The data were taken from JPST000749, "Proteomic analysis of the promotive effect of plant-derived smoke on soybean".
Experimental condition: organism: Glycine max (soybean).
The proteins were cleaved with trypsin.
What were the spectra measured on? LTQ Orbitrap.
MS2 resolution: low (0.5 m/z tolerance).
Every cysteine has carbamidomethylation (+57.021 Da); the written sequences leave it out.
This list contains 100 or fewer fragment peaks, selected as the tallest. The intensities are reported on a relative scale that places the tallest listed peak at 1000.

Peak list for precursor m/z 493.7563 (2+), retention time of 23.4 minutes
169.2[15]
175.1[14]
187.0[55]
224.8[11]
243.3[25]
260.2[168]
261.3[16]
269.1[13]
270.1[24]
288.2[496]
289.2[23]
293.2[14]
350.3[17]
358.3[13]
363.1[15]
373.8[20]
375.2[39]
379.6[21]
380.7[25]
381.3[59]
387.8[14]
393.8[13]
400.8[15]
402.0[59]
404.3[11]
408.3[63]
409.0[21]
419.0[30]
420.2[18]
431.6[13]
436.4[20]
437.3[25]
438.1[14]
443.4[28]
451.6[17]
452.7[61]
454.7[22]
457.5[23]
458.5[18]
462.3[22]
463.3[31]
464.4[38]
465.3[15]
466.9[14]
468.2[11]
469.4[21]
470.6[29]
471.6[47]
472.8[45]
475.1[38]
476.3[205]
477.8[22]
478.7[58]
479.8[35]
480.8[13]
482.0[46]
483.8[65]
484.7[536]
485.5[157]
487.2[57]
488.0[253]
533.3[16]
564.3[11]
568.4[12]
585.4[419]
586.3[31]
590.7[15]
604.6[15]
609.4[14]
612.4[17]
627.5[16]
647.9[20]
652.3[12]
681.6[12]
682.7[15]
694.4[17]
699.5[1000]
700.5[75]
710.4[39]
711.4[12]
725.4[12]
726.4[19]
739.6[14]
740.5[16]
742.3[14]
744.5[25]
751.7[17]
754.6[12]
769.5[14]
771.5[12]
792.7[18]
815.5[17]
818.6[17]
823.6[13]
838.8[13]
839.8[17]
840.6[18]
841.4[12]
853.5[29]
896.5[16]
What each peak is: a2+ = 260.2, b2-H2O+ = 270.1, b2+ = 288.2, y3+ = 375.2, p-H2O++ = 484.7, y4+ = 488.0, y5+ = 585.4, y5+ M+1 = 586.3, y6+ = 699.5, y6+ M+1 = 700.5
Best match: TWNPINNK 99%
Error: -0.1 ppm | Matched intensity: 56% | Bond coverage: 4 of 7 | Measured neutral mass: 985.498 Da | Stretches of unproven order: T1-W2, N6-K8